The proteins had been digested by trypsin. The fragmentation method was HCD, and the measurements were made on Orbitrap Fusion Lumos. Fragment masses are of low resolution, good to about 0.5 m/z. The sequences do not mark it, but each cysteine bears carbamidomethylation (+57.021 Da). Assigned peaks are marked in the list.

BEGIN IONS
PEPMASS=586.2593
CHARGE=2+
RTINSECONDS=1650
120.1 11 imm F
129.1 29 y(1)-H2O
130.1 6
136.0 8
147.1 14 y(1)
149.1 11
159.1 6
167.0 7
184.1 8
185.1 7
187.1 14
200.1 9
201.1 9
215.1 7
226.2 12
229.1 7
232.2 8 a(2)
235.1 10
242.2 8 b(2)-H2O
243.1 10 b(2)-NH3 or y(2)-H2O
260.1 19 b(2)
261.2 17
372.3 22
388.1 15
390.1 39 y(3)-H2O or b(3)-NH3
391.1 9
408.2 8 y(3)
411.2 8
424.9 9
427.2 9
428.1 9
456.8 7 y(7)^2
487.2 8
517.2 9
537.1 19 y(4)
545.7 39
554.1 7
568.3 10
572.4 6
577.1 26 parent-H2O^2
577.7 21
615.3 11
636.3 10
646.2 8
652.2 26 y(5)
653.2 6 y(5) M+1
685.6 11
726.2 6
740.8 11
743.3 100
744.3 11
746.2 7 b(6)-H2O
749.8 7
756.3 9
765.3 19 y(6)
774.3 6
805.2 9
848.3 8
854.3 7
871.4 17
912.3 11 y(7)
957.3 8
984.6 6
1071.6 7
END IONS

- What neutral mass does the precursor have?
  From (m/z − 1.00728) × 2 we get 1170.504 Da.

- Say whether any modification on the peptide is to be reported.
  Yes, list oxidation on M3.

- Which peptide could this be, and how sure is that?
  1. QMM[Oxidation]IDEFNK, 0.99

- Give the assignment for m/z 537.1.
  m/z 537.1, ion y(4), the last 4 residues (EFNK), charge 1+.